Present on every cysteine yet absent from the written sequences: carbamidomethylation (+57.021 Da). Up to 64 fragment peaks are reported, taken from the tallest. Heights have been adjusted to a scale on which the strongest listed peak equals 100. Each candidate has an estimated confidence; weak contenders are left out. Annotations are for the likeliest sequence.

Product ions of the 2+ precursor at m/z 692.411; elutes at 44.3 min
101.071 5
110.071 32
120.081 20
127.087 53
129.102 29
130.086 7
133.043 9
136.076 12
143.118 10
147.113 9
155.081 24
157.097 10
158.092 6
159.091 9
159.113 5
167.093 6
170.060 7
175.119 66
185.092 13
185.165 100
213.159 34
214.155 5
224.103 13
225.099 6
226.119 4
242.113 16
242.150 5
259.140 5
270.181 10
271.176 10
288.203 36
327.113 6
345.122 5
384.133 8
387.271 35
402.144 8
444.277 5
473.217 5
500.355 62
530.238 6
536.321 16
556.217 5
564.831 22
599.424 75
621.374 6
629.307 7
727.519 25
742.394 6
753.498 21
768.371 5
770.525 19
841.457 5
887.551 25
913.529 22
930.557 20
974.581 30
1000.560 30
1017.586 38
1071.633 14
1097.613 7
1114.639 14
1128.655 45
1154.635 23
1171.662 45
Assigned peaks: 599.424 y5, 175.119 y1, 500.355 y4, 1128.655 y10, 288.203 y2, 387.271 y3, 974.581 y8, 727.519 y6, 887.551 y7, 564.831 y10++, 242.113 GPS internal, 536.321 y9++, 1071.633 y9, 224.103 GPS-H2O internal, 271.176 y2-NH3, 133.043 imm(C(cam)), 402.144 GPSC internal, 327.113 PSC-H2O internal, 621.374 y11++, 158.092 y1-NH3, 768.371 b7-NH3, 473.217 PSCK internal, 345.122 PSC internal, 444.277 y7++
Putative peptide: (carb)-VLGPSCKVLVLR
Certainty: 99%
Molecular formula: C61H110N18O16S | Calculated mass: 1382.8068 Da | Cleavages seen: 11 of 11 | From protein: Gamma-adducin (ADD3, Q9UEY8) | Residues: 281-292 | Observed mass: 1382.807 Da

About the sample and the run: The sample material stems from Homo sapiens. Recorded for this sample: clinical group: histologically normal; time: adult; material: CD4+ T cells; extract: SDS-PAGE gel protein fractionation; method: gel fractionation, LTQ Orbitrap Velos; fraction: 33. Peptides were generated by digestion with trypsin. Fragmentation type: HCD.